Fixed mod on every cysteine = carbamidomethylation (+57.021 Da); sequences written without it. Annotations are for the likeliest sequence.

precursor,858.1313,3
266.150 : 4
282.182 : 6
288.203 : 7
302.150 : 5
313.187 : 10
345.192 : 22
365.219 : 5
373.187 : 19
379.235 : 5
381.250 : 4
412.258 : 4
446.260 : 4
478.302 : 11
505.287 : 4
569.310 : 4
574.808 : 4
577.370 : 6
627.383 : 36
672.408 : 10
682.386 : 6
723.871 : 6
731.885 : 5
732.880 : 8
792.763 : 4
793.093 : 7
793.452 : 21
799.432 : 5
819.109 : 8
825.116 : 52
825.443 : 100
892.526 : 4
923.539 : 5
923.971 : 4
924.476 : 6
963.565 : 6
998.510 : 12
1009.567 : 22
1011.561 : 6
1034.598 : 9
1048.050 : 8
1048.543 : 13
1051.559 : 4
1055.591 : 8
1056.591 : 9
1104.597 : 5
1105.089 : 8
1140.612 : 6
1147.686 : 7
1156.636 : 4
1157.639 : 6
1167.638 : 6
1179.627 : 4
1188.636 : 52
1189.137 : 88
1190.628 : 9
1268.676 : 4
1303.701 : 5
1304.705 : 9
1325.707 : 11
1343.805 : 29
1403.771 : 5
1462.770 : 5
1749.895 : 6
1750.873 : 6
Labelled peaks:
mz,ion
288.203,y2+
627.383,y5+
799.432,y7+
1009.567,y9+
505.287,y9++
1167.638,y11+
1268.676,y12+
1325.707,y13+
998.510,y19++
1048.050,y20++
1104.597,y21++
1188.636,y23++
365.219,b4+
478.302,b5+
577.370,b6+
1304.705,b13+
1462.770,b15+
731.885,b15++
1179.627,y23-H2O++
892.526,b9-H2O+
1190.628,b24-H2O++
266.150,int(PPA)
282.182,int(PAL)
379.235,int(PPAL)
381.250,int(PALV)
1048.543,y20++ isotope
1189.137,y23++ isotope
Candidates, best first:
1) VPPALVGYIEAHGTGTPLGDPIELR, confident, 99%
Modified residues: none
Chemical formula: C117H186N30O35
Calculated monoisotopic mass: 2571.3697 Da
Bond coverage: 12 of 24
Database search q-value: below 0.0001
Protein: Polyketide synthase type I (MXAN_4526, Q1D3S9)
Protein positions: 333-357
Taxon: Myxococcus xanthus
Neutral mass: 2571.372 Da
Residues whose order the peaks leave open: V1-P2, P3-A4, G7-H12, P17-L18, G19-D20, P21-E23, L24-R25
Another precursor seems to contribute: APGFPVLAAVPHIIEGK, charge 2, m/z 858.49; its peaks: b4+ 373.187, y4+ 446.260, b6+ 569.310, y7+ 793.452, b10+ 923.539, y9+ 963.565, y10+ 1034.598, y11+ 1147.686, y13+ 1343.805

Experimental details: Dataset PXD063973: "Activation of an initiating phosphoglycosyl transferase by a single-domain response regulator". The sample analysed here came from Myxococcus xanthus DK 1622. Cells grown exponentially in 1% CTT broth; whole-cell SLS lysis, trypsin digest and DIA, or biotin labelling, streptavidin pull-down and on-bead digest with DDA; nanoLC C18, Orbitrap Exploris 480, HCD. Experimental condition: strain: DK1622 background; material: cells. The protease used was trypsin. How were the spectra acquired? On Orbitrap Exploris 480, using HCD.